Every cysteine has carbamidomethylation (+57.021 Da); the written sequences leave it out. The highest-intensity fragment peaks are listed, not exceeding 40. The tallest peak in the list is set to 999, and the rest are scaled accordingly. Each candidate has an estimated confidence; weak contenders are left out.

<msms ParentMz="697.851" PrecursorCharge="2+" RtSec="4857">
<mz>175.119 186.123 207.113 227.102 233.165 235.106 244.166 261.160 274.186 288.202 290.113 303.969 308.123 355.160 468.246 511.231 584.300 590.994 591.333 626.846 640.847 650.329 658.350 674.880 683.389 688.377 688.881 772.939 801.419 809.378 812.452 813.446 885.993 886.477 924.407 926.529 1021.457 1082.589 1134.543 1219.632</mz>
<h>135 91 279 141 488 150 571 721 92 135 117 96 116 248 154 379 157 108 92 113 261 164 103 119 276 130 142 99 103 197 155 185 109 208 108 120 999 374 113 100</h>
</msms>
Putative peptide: FLIPDYNDEIR
Certainty: 0.99
Formula: C64H95N15O20
Matched intensity: 39%
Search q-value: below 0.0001
Protein: KH RNA binding domain containing, signal transduction associated 3 (KHDRBS3, F6QDA3)
Protein positions: 154-164
Organism: Bos taurus
Observed mass: 1393.687 Da
Stretches of unproven order: F1-L2, Y6-E9
Peaks accounted for:
y8: 1021.457
b2: 261.160
a2: 233.165
y8^2+: 511.231
y6: 809.378
y1: 175.119
y2: 288.202
y9: 1134.543
y7: 924.407

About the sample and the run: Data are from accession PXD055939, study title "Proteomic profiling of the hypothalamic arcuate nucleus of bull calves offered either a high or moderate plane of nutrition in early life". The sample was prepared from Bos taurus. Experimental condition: material: hypothalamic arcuate nucleus. The enzyme used for digestion was trypsin. Acquisition details: instrument Q Exactive HF, fragmentation HCD.